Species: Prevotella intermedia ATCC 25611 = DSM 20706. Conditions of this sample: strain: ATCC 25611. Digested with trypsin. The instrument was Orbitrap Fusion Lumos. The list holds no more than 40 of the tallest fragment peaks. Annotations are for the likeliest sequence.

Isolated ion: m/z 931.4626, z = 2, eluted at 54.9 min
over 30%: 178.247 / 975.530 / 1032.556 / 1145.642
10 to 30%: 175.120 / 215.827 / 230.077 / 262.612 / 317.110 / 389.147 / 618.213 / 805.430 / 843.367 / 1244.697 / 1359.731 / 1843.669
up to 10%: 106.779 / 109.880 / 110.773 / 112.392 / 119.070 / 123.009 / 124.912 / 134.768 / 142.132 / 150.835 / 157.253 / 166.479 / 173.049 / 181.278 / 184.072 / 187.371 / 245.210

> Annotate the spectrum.
175.120 y1, 805.430 y6, 975.530 y8, 1032.556 y9, 1145.642 y10, 1244.697 y11, 1359.731 y12, 230.077 b2, 317.110 b3, 618.213 b5, 389.147 DSW internal

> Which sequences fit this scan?
NDSWDVLGGINLQQFR, probability 99%